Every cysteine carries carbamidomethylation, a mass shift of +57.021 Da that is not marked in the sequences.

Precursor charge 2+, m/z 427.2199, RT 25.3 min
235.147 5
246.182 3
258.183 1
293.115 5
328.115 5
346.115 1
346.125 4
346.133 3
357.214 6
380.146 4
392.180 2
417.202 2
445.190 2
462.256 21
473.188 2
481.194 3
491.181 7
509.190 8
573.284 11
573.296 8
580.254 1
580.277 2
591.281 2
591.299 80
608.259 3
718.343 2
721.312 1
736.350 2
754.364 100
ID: VYESEVK, probability 0.98
Modified residues: none; Monoisotopic mass: 852.4229 Da; Explained intensity: 88%; Backbone bonds with an ion: 4 of 6
Ions assigned: 235.147 -> a(2); 246.182 -> y(2); 293.115 -> YE internal; 328.115 -> ESE-H2O internal; 346.125 -> ESE internal; 357.214 -> y(3)-H2O; 380.146 -> YES internal; 392.180 -> b(3); 445.190 -> ESEV internal; 462.256 -> y(4); 509.190 -> YESE internal; 573.284 -> y(5)-H2O; 591.299 -> y(5); 608.259 -> b(5); 736.350 -> y(6)-H2O; 754.364 -> y(6)

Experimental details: Cleaved with trypsin. Instrument used: timsTOF HT.